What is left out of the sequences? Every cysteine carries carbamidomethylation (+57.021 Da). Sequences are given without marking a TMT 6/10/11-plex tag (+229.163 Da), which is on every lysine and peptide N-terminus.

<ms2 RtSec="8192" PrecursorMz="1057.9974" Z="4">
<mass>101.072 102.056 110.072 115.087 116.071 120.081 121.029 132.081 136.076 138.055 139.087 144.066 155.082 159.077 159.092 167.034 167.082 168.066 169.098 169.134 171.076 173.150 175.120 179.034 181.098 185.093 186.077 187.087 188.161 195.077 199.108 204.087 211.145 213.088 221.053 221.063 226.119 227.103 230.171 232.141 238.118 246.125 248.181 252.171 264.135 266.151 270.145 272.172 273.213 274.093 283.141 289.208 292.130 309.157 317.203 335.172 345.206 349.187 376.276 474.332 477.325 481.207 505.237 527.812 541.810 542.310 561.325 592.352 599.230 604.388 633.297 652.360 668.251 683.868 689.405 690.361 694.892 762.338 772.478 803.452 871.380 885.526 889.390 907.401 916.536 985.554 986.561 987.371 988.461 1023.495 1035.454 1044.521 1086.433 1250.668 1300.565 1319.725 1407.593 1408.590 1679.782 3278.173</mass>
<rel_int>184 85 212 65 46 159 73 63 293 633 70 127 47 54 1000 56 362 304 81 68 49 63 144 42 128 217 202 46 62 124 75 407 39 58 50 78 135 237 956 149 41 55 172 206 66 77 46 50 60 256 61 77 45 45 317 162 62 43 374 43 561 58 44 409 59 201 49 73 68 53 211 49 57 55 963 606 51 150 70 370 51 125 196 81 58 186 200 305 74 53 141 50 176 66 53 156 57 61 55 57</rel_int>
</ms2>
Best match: SPFEIIS[+79.9663]PPAS[+79.9663]PPEMTGQRVPSAPGQES[+79.9663]PVPDTK
P(correct): 60%
Other candidates: SPFEIIS[+79.9663]PPASPPEMTGQRVPS[+79.9663]APGQES[+79.9663]PVPDTK, probability 10%; SPFEIIS[+79.9663]PPAS[+79.9663]PPEMTGQRVPS[+79.9663]APGQESPVPDTK, probability 5%; SPFEIIS[+79.9663]PPASPPEMT[+79.9663]GQRVPSAPGQES[+79.9663]PVPDTK, probability 5%
Protein match: Microtubule-associated protein 1A (Map1a, Q9QYR6)
Position in protein: 1762-1795
Species: Mus musculus
Peak labels, assuming the first: 101.072 = immonium Q, 102.056 = immonium E, 120.081 = immonium F, 226.119 = int(APG), 230.171 = intact tag, 266.151 = int(PPA), 283.141 = int(PGQ), 289.208 = a1, 317.203 = b1, 345.206 = y4++, 376.276 = y1, 477.325 = y2, 561.325 = b3, 592.352 = y3, 689.405 = y4, 690.361 = b4, 803.452 = b5, 885.526 = y6, 916.536 = b6, 985.554 = b7-H3PO4, 986.561 = b7-H3PO4 isotope

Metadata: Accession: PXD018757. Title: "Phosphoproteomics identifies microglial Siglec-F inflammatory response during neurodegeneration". Source species: Mus musculus. Digestion of the proteins employed trypsin. Fragmentation | HCD.